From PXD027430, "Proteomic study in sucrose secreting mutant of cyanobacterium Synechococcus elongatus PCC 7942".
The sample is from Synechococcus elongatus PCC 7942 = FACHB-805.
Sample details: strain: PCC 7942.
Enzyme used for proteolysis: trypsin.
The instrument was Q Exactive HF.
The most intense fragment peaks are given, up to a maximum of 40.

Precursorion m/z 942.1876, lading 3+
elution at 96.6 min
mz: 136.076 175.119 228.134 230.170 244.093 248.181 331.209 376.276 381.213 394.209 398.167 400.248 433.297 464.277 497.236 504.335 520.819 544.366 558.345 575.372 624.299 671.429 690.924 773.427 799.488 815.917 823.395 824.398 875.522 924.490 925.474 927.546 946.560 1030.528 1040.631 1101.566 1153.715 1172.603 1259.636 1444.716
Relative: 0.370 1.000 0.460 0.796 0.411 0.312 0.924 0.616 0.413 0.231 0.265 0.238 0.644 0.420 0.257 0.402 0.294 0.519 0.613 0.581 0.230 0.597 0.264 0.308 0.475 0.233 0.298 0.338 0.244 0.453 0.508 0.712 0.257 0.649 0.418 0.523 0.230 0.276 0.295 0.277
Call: [+229.1629]-QTVLQQLLNLGQSAAGAESLQAQAR 0.99
Mods: a TMT 6/10/11-plex tag on the N-terminus
Calculated mass: 2823.5406 Da
Explained intensity: 41%
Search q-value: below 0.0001
Source protein: Iron-regulated ABC transporter permease protein SufD (Synpcc7942_1737, Q31MF2)
Species: Synechococcus elongatus
Peak assignments:
* 175.119 = y1
* 773.427 = y7
* 1030.528 = y10
* 1101.566 = y11
* 1172.603 = y12
* 1259.636 = y13
* 1444.716 = y15
* 558.345 = b3
* 671.429 = b4
* 799.488 = b5
* 927.546 = b6
* 1040.631 = b7
* 1153.715 = b8
* 230.170 = whole tag